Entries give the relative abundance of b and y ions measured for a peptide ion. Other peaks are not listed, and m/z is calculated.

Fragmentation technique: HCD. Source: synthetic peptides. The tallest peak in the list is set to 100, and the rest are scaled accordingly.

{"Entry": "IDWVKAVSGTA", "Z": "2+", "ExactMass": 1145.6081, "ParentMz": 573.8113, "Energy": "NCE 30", "peaks": [[191.103,45,"y2"],[229.118,100,"b2"],[248.124,9,"y3"],[335.156,7,"y4"],[415.198,62,"b3"],[514.266,17,"b4"],[633.357,71,"y7"],[713.398,20,"b6"],[732.425,43,"y8"],[812.466,41,"b7"],[899.499,11,"b8"],[918.504,71,"y9"],[956.520,26,"b9"],[1033.531,45,"y10"]]}

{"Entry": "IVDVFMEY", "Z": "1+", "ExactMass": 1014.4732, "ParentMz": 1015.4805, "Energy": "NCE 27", "peaks": [[213.160,20,"b2"],[311.124,14,"y2"],[328.187,100,"b3"],[427.255,51,"b4"],[442.164,10,"y3"],[574.324,43,"b5"],[705.364,20,"b6"],[834.407,22,"b7"]]}

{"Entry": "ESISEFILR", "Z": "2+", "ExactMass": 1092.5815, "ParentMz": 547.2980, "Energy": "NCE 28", "peaks": [[175.119,11,"y1"],[217.082,21,"b2"],[288.203,18,"y2"],[330.166,3,"b3"],[382.719,4,"y6²⁺"],[401.287,20,"y3"],[417.198,2,"b4"],[439.261,5,"y7²⁺"],[548.355,58,"y4"],[677.398,35,"y5"],[764.430,100,"y6"],[877.514,18,"y7"],[964.546,4,"y8"]]}

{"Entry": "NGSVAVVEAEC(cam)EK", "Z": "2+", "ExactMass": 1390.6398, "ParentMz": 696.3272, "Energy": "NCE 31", "peaks": [[147.113,7,"y1"],[172.072,29,"b2"],[259.104,27,"b3"],[276.155,5,"y2"],[358.172,7,"b4"],[429.209,15,"b5"],[436.186,35,"y3"],[528.278,7,"b6"],[565.229,19,"y4"],[636.266,41,"y5"],[765.308,46,"y6"],[864.377,89,"y7"],[963.445,63,"y8"],[1034.482,100,"y9"],[1133.551,27,"y10"],[1220.583,7,"y11"]]}

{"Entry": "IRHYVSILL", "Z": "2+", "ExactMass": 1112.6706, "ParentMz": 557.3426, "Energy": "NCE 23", "peaks": [[132.102,13,"y1"],[245.186,41,"y2"],[270.192,2,"b2"],[335.195,4,"b5²⁺"],[358.270,1,"y3"],[378.711,16,"b6²⁺"],[435.253,77,"b7²⁺"],[445.302,3,"y4"],[491.795,100,"b8²⁺"],[500.801,4,"y8²⁺"],[570.315,5,"b4"],[669.383,16,"b5"],[756.415,14,"b6"],[844.493,2,"y7"],[869.499,77,"b7"],[982.583,13,"b8"]]}

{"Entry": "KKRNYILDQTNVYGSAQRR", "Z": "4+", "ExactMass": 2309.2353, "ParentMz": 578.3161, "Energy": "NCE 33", "peaks": [[129.102,27,"b2²⁺"],[175.119,21,"y1"],[264.174,2,"b4²⁺"],[309.178,1,"y5²⁺"],[337.688,12,"y6²⁺"],[345.706,17,"b5²⁺"],[402.248,66,"b6²⁺"],[413.298,2,"b3"],[419.220,26,"y7²⁺"],[458.790,36,"b7²⁺"],[468.754,21,"y8²⁺"],[516.303,25,"b8²⁺"],[525.776,43,"y9²⁺"],[527.341,2,"b4"],[546.298,1,"b13³⁺"],[565.306,2,"b14³⁺"],[576.299,63,"y10²⁺"],[580.333,11,"b9²⁺"],[617.348,1,"y5"],[630.857,5,"b10²⁺"],[633.322,2,"y16³⁺"],[640.329,80,"y11²⁺"],[674.369,6,"y6"],[685.356,8,"y17³⁺"],[687.878,5,"b11²⁺"],[690.405,10,"b5"],[697.842,100,"y12²⁺"],[728.054,20,"y18³⁺"],[737.412,4,"b12²⁺"],[754.384,84,"y13²⁺"],[803.489,10,"b6"],[810.926,5,"y14²⁺"],[837.433,4,"y7"],[916.573,3,"b7"],[1031.600,4,"b8"]]}